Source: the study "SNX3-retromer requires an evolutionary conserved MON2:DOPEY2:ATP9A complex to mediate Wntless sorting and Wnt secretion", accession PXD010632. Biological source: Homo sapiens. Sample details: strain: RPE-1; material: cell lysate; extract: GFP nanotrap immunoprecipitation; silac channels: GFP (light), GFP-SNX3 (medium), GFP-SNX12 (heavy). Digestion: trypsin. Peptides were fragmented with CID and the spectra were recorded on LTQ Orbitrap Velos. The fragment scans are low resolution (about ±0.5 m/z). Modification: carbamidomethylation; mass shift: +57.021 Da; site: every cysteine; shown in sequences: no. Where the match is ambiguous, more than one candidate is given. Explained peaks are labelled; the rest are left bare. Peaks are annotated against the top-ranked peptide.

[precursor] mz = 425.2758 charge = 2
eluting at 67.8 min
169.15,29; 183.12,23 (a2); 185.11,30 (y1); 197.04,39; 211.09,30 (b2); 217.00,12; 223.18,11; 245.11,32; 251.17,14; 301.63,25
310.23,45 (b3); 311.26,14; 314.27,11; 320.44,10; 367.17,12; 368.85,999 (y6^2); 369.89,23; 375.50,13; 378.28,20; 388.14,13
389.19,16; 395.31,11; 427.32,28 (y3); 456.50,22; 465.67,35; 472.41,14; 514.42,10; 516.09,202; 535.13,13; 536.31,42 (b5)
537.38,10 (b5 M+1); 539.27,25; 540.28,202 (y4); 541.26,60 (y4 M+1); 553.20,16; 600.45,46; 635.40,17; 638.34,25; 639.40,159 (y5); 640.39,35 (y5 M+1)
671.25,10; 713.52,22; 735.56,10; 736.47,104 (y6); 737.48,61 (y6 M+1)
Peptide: IPVIIER(+10.01)
Reliability: 99%
Mods: a heavy SILAC label on R7; Mass error: +1.3 ppm; Matched intensity: 70%; Bond coverage: 6 of 6; Neutral mass: 848.537 Da